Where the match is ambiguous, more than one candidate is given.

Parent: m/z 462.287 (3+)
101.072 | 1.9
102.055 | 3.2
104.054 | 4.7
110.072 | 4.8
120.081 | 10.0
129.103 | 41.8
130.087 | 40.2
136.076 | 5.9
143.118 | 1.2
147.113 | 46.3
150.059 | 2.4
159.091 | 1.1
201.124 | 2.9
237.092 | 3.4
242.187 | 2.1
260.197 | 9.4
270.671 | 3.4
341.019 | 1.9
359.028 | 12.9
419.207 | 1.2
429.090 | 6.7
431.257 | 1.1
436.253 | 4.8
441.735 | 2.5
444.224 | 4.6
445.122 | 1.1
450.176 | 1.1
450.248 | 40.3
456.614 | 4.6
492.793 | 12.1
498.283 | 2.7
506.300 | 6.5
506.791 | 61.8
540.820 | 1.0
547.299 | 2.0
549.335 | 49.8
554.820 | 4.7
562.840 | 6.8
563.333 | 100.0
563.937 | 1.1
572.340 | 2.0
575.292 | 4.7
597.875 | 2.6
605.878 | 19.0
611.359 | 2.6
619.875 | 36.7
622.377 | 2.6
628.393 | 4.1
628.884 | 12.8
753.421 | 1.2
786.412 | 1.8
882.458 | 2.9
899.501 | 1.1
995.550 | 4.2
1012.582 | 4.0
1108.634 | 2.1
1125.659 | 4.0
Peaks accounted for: 147.113: y1+ | 260.197: y2+ | 270.671: b4++ | 450.248: b7++ | 1012.582: b8+ | 506.791: b8++ | 1125.659: b9+ | 563.333: b9++ | 619.875: b10++ | 129.103: y1-H2O+ | 130.087: y1-NH3+ | 242.187: y2-H2O+ | 622.377: b5-NH3+ | 753.421: b6-NH3+ | 882.458: b7-NH3+ | 441.735: b7-NH3++ | 995.550: b8-NH3+ | 498.283: b8-NH3++ | 1108.634: b9-NH3+ | 554.820: b9-NH3++ | 611.359: b10-NH3++ | 456.614: prec-NH3+++ | 102.055: imm E | 104.054: imm M
Top hit: NRIRVMELLLK (99%)
Mods: none | Chemical formula: C61H113N19O15S | Theoretical neutral mass: 1383.8384 Da | Cleavages seen: 5 of 10 | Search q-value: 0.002 | Protein match: Ankyrin-3 (Ank3, G5E8K5) | Protein's organism: Mus musculus | Observed mass: 1383.839 Da | Order not fixed by the main ion series: N1-R4, V5-E7

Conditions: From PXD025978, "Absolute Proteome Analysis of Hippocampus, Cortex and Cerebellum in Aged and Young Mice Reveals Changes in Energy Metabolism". The sample was obtained from Mus musculus. The sample: strain: C57BL/10J; extract: SDS lysate, MED FASP LysC and trypsin digest. The proteins had been digested by trypsin. MS2 spectra: HCD, acquired on Q Exactive HF.